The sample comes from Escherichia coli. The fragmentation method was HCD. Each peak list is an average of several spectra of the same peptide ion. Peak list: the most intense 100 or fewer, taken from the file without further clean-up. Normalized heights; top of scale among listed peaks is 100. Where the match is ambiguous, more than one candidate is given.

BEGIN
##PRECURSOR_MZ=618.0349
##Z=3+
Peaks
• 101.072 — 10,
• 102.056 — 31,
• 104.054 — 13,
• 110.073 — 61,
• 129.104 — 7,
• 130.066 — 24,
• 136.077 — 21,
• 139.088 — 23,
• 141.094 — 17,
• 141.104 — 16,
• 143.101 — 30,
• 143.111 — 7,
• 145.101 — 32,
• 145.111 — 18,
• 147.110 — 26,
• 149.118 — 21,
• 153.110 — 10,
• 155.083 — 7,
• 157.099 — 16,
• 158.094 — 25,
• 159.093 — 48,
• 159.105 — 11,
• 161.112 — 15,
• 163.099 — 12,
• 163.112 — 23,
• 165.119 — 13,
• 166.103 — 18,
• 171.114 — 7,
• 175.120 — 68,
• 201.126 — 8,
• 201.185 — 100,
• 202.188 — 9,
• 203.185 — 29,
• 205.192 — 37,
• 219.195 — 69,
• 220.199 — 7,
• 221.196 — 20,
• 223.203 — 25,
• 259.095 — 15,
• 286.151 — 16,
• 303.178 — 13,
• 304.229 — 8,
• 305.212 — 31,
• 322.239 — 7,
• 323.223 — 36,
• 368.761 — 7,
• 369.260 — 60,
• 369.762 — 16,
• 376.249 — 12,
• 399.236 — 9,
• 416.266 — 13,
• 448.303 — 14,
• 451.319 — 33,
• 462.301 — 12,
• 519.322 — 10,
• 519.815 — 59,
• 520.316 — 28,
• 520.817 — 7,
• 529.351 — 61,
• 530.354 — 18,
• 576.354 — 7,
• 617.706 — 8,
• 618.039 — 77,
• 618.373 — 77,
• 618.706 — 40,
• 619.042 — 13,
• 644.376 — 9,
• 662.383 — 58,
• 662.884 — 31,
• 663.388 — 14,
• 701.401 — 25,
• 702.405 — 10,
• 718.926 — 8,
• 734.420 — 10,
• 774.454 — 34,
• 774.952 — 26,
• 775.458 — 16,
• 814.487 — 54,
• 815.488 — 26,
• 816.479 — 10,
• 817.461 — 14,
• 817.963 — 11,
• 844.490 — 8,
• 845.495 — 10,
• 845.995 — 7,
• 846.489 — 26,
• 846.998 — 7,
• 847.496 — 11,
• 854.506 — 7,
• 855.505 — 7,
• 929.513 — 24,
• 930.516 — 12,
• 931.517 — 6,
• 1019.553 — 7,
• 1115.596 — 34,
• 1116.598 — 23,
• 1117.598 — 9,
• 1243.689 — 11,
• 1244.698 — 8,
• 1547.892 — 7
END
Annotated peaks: 175.120 = y1, 303.178 = y3, 416.266 = y4, 529.351 = y5, 644.376 = y6, 701.401 = y7, 814.487 = y8, 929.513 = y9, 1115.596 = y10, 369.260 = b1^2, 462.301 = b2^2, 519.815 = b3^2, 576.354 = b4^2, 662.383 = b6^2, 718.926 = b7^2, 158.094 = y1-17, 286.151 = y3-17, 399.236 = y4-17, 618.039 = prec^3, 159.093 = immonium W, 305.212 = intact tag, 369.762 = b1^2 13C, 520.316 = b3^2 13C, 520.817 = b3^2 13C2, 530.354 = y5 13C, 618.373 = prec^3 13C, 618.706 = prec^3 13C2, 619.042 = prec^3 13C3, 662.884 = b6^2 13C, 663.388 = b6^2 13C2, 702.405 = y7 13C, 815.488 = y8 13C, 816.479 = y8 13C2, 930.516 = y9 13C, 931.517 = y9 13C2, 1116.598 = y10 13C, 1117.598 = y10 13C2
Candidates: {"[iTRAQ8plex]-K[iTRAQ8plex]WDLGDIIGAR": "99%"}
PTMs: an iTRAQ 8-plex tag on the N-terminus and an iTRAQ 8-plex tag on K1
Chemical formula: C70[13C]14H138N22[15N]2O22
Calculated mass: 1851.0828 Da
Explained intensity: 47%
Backbone bonds with an ion: 9 of 10
Protein: Lysine--tRNA ligase, heat inducible (lysU, P0A8N5)
Species: Escherichia coli
Order not fixed by the main ion series: G9-A10